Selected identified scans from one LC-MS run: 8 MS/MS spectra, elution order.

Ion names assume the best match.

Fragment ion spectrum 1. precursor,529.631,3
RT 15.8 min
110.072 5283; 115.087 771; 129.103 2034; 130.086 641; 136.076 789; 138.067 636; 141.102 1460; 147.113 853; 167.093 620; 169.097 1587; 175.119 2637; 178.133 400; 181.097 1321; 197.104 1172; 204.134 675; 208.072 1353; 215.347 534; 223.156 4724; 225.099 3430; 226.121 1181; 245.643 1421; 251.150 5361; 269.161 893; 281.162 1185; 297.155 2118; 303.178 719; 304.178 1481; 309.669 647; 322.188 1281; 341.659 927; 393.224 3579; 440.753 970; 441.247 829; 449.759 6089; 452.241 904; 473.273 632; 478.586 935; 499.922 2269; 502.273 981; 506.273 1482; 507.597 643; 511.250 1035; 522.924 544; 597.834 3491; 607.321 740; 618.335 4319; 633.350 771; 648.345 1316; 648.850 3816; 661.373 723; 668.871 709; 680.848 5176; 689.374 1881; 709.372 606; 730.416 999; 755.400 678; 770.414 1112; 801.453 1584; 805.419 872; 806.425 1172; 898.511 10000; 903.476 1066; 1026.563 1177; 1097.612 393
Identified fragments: 147.113 [y1 +K] | 204.134 [y2 +G] | 473.273 [y5 +PAT] | 730.416 [y7 +TR] | 801.453 [y8 +A] | 898.511 [y9 +P] | 449.759 [y9++] | 1026.563 [y11 +GA] | 1097.612 [y12 +A] | 597.834 [y13++ +P] | 633.350 [y14++ +A] | 668.871 [y15++ +A] | 251.150 [b2 +HL] | 322.188 [b3 +A] | 393.224 [b4 +A] | 245.643 [b5++ +P] | 281.162 [b6++ +A] | 618.335 [b7 +G] | 309.669 [b7++] | 689.374 [b8 +A] | 129.103 [y1-H2O] | 130.086 [y1-NH3] | 440.753 [y9-H2O++] | 441.247 [y9-NH3++] | 304.178 [b3-H2O] | 223.156 [a2] | 141.102 [int AP-CO] | 169.097 [int AP] | 297.155 [int APAG] | 110.072 [immonium H]
Peptide call: HLAAPAGAPATRPATGK (0.99)

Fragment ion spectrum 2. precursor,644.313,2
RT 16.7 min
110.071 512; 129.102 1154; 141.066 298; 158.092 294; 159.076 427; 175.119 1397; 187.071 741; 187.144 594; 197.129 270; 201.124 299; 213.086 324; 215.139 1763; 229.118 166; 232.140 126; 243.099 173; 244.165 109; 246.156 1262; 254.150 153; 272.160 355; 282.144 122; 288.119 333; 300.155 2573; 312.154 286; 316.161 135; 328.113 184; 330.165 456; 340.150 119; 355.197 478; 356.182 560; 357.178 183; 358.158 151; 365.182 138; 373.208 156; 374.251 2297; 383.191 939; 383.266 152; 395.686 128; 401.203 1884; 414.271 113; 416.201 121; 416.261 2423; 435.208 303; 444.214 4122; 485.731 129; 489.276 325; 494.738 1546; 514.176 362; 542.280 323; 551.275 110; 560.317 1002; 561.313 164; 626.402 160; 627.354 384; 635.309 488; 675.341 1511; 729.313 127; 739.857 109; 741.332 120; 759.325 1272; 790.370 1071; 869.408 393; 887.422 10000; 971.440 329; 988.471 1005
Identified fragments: 374.251 [y3 +ARK] | 489.276 [y4 +D] | 560.317 [y5 +A] | 675.341 [y6 +D] | 790.370 [y7 +D] | 395.686 [y7++] | 887.422 [y8 +P] | 444.214 [y8++] | 988.471 [y9 +T] | 494.738 [y9++] | 551.275 [y10++ +L] | 187.071 [b2 +AD] | 300.155 [b3 +L] | 401.203 [b4 +T] | 129.102 [y1-H2O] | 869.408 [y8-H2O] | 435.208 [y8-H2O++] | 971.440 [y9-NH3] | 485.731 [y9-H2O++] | 542.280 [y10-H2O++] | 282.144 [b3-H2O] | 383.191 [b4-H2O] | 159.076 [a2] | 272.160 [a3] | 373.208 [a4] | 635.309 [parent-H2O++] | 187.144 [int LT-CO] | 197.129 [int LT-H2O] | 201.124 [int DL-CO] | 213.086 [int PD] | 215.139 [int LT] | 229.118 [int DL] | 312.154 [int DLT-H2O] | 328.113 [int PDD] | 330.165 [int DLT] | 514.176 [int PDDAD]
Peptide call: ADLTPDDADARK (0.99)

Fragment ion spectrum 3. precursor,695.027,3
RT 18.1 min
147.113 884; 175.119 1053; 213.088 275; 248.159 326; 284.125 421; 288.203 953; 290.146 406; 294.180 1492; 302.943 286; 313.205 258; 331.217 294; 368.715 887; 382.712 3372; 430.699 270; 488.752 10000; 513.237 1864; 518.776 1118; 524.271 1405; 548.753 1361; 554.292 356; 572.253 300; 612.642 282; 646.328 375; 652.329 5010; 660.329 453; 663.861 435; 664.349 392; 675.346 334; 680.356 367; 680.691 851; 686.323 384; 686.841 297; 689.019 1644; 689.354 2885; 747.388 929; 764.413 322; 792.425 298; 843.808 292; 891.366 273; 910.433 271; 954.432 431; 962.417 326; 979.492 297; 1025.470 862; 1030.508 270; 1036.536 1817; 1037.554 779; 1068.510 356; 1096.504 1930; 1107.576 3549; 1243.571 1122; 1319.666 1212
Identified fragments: 147.113 [y1 +K] | 248.159 [y2 +T] | 792.425 [y7] | 1036.536 [y9 +PF] | 518.776 [y9++] | 1107.576 [y10 +A] | 554.292 [y10++] | 1319.666 [y12 +PD] | 660.329 [y12++] | 313.205 [b2 +RR] | 764.413 [b7] | 382.712 [b7++] | 488.752 [b9++ +PD] | 524.271 [b10++ +A] | 646.328 [b12++ +PF] | 747.388 [b7-NH3] | 1030.508 [b10-NH3] | 689.019 [parent-H2O+++] | 689.354 [parent-NH3+++] | 213.088 [int PD] | 284.125 [int PGE]
Peptide call: RRPAPGEPDAPFGTRTETK (0.90)

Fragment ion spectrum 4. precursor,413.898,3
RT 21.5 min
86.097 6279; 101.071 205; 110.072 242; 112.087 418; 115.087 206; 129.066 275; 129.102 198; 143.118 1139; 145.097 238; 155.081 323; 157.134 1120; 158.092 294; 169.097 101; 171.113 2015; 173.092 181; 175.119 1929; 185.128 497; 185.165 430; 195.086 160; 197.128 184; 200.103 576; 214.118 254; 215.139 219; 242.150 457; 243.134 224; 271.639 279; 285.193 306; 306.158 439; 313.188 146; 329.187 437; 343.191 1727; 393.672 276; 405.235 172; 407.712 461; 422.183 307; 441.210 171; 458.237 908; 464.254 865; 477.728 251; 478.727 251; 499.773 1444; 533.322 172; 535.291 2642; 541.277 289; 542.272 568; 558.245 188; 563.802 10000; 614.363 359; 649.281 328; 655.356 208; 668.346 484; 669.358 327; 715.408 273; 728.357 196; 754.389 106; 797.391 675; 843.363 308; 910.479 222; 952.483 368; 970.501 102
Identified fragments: 175.119 [y1 +R] | 458.237 [y4 +PGE] | 343.191 [y6++ +AR] | 407.712 [y7++ +E] | 464.254 [y8++ +L] | 499.773 [y9++ +A] | 535.291 [y10++ +A] | 563.802 [y11++ +G] | 171.113 [b2 +LG] | 242.150 [b3 +A] | 313.188 [b4 +A] | 158.092 [y1-NH3] | 441.210 [y4-NH3] | 668.346 [y6-NH3] | 797.391 [y7-NH3] | 910.479 [y8-NH3] | 143.118 [a2] | 285.193 [a4] | 101.071 [int GA-CO] | 129.066 [int GA] | 155.081 [int PG] | 157.134 [int AL-CO] | 185.128 [int AL] | 200.103 [int GAA] | 215.139 [int LE-CO] | 243.134 [int LE] | 86.097 [immonium L/I] | 112.087 [immonium R-NH3]
Peptide call: LGAALEARPGER (0.99)

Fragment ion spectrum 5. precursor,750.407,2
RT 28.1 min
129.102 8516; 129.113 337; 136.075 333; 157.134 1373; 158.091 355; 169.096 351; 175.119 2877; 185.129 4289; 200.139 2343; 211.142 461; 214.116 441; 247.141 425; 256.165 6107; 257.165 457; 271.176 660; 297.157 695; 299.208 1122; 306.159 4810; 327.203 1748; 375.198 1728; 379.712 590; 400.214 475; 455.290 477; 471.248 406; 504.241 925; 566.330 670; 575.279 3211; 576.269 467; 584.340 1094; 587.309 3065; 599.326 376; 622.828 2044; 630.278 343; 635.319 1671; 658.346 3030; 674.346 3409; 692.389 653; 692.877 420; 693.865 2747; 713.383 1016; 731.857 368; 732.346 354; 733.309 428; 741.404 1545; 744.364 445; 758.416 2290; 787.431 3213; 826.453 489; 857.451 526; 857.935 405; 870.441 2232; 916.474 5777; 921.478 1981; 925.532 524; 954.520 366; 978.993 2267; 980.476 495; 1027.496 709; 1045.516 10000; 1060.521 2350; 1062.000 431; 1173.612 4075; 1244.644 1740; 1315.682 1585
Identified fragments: 175.119 [y1 +R] | 375.198 [y3 +AE] | 504.241 [y4 +E] | 575.279 [y5 +A] | 674.346 [y6 +V] | 787.431 [y7 +L] | 916.474 [y8 +E] | 1045.516 [y9 +E] | 1173.612 [y10 +K] | 587.309 [y10++] | 1244.644 [y11 +A] | 622.828 [y11++] | 1315.682 [y12 +A] | 658.346 [y12++] | 693.865 [y13++ +A] | 185.129 [b2 +IA] | 256.165 [b3 +A] | 327.203 [b4 +A] | 584.340 [b6 +KE] | 713.383 [b7 +E] | 925.532 [b9 +LV] | 158.091 [y1-NH3] | 1027.496 [y9-H2O] | 566.330 [b6-H2O] | 157.134 [a2] | 299.208 [a4] | 741.404 [parent-H2O++] | 200.139 [int AK] | 271.176 [int AAK] | 471.248 [int EELV] | 129.113 [immonium R]
Peptide call: IAAAKEELVAEAER (0.99)

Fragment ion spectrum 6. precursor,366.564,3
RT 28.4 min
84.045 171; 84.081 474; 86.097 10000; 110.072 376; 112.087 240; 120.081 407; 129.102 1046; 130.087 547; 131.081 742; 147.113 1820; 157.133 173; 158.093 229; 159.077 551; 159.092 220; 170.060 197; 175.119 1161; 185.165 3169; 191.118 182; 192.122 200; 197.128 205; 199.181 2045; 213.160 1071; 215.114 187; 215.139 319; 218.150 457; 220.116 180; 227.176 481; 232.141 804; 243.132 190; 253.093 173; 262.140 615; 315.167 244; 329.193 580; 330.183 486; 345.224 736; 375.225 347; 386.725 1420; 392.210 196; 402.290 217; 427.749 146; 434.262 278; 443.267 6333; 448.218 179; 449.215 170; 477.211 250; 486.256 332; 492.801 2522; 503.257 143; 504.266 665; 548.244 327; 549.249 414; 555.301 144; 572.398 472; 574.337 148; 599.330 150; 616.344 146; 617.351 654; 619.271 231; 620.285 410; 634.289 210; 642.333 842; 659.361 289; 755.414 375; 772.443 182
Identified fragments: 175.119 [y1 +R] | 232.141 [y2 +G] | 329.193 [y3 +P] | 659.361 [y6 +SSR] | 330.183 [y6++] | 772.443 [y7 +L] | 386.725 [y7++] | 443.267 [y8++ +L] | 492.801 [y9++ +V] | 213.160 [b2 +IV] | 158.093 [y1-NH3] | 215.114 [y2-NH3] | 555.301 [y5-NH3] | 642.333 [y6-NH3] | 755.414 [y7-NH3] | 434.262 [y8-H2O++] | 185.165 [a2] | 199.181 [int LL-CO] | 227.176 [int LL] | 86.097 [immonium L/I] | 112.087 [immonium R-NH3]
Peptide call: IVLLSSRPGR (0.99)

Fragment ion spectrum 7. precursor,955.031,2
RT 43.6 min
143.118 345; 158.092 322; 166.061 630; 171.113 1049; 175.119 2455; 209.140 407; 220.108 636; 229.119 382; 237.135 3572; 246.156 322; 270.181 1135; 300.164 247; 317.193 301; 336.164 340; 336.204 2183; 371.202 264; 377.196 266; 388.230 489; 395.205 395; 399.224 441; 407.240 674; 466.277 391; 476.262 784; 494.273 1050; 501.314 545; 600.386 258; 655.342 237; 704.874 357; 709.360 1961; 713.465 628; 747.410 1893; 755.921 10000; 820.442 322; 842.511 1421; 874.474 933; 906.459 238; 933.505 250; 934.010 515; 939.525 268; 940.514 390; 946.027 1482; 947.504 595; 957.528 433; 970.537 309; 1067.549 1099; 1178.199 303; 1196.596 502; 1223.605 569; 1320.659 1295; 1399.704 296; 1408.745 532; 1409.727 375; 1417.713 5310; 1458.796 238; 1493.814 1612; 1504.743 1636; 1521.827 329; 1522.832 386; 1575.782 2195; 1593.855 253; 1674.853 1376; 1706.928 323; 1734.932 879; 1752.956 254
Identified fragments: 175.119 [y1 +R] | 246.156 [y2 +A] | 317.193 [y3 +A] | 388.230 [y4 +A] | 501.314 [y5 +I] | 600.386 [y6 +V] | 713.465 [y7 +L] | 842.511 [y8 +E] | 957.528 [y9 +D] | 755.921 [y15++] | 820.442 [y16++ +E] | 171.113 [b2 +AV] | 270.181 [b3 +V] | 399.224 [b4 +E] | 1067.549 [b11] | 1196.596 [b12 +E] | 655.342 [b13++ +L] | 1408.745 [b14 +V] | 704.874 [b14++] | 1521.827 [b15 +I] | 1734.932 [b18 +AAA] | 158.092 [y1-NH3] | 300.164 [y3-NH3] | 371.202 [y4-NH3] | 939.525 [y9-H2O] | 940.514 [y9-NH3] | 1493.814 [y15-NH3] | 747.410 [y15-NH3++] | 143.118 [a2] | 946.027 [parent-H2O++] | 229.119 [int VE] | 1522.832 [b15 isotope]
Peptide call: AVVEPGGSVRDELVIAAAR (0.99)
Further peaks fit a co-eluting peptide: VHVASPPGYEPFEQVVR, charge 2, m/z 955.99; its peaks: 237.135 [b2] | 336.204 [b3] | 407.240 [b4] | 494.273 [b5] | 874.474 [y7] | 1223.605 [y10] | 1320.659 [y11] | 1417.713 [y12] | 1504.743 [y13] | 1575.782 [y14] | 1674.853 [y15]

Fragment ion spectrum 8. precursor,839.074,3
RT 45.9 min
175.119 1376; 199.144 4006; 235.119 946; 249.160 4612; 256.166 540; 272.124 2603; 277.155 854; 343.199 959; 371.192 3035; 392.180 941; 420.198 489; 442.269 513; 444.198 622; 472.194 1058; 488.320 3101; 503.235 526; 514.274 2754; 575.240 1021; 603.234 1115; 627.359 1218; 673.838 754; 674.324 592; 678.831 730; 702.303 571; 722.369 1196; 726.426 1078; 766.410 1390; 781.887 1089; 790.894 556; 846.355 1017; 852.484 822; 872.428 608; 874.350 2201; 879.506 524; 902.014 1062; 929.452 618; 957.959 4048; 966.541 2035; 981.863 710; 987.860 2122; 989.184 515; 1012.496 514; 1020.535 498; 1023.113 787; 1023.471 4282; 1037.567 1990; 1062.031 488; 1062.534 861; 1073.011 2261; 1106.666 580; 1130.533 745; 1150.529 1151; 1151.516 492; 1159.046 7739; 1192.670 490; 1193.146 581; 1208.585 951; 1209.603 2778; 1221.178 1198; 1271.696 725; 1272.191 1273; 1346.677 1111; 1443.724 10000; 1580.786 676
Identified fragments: 175.119 [y1 +R] | 488.320 [y4 +TLV] | 766.410 [y6 +YD] | 1037.567 [y9 +SAI] | 1209.603 [y11 +GD] | 1346.677 [y12 +H] | 673.838 [y12++] | 1443.724 [y13 +P] | 722.369 [y13++] | 1580.786 [y14 +H] | 790.894 [y14++] | 872.428 [y15++ +Y] | 929.452 [y16++ +N] | 957.959 [y17++ +G] | 1023.471 [y18++ +M] | 1073.011 [y19++ +V] | 1130.533 [y20++ +D] | 1159.046 [y21++ +G] | 1208.585 [y22++ +V] | 199.144 [b2 +VV] | 256.166 [b3 +G] | 371.192 [b4 +D] | 1020.535 [y9-NH3] | 781.887 [y14-H2O++] | 1150.529 [y21-NH3++] | 343.199 [a4] | 235.119 [int HP] | 249.160 [int IY-CO] | 272.124 [int VGD] | 277.155 [int IY] | 392.180 [int IYD] | 472.194 [int GNYH]
Peptide call: VVGDVMGNYHPHGDSAIYDTLVR (0.99)

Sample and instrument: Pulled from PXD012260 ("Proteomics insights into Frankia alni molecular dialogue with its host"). The sample analysed here came from Frankia alni ACN14a. Proteins were cut into peptides with trypsin. Acquisition instrument: Q Exactive.